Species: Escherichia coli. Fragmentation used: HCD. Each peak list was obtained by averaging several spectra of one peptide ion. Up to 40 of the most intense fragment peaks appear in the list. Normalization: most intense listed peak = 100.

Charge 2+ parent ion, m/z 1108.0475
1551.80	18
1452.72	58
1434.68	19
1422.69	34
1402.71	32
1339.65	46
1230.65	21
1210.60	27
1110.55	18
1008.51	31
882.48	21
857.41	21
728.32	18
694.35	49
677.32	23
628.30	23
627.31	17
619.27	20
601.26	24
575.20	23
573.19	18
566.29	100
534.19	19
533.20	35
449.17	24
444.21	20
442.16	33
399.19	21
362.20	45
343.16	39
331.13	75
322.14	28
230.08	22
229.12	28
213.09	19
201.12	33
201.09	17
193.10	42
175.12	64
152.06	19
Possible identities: {"GYTNDLVIETTSNIQGFNTK": "90%"}
Backbone bonds with an ion: 9 of 19
Assignments: 362.20 [y3+] | 566.29 [y5+] | 694.35 [y6+] | 1008.51 [y9+] | 1210.60 [y11+] | 1339.65 [y12+] | 1452.72 [y13+] | 1551.80 [y14+] | 322.14 [b3+] | 677.32 [y6-NH3+] | 533.20 [b5-H2O+] | 534.19 [b5-NH3+] | 193.10 [a2+] | 201.12 [int(DL-CO)] | 229.12 [int(DL)] | 230.08 [int(ND)] | 331.13 [int(TND)] | 343.16 [int(NDL)] | 444.21 [int(TNDL)]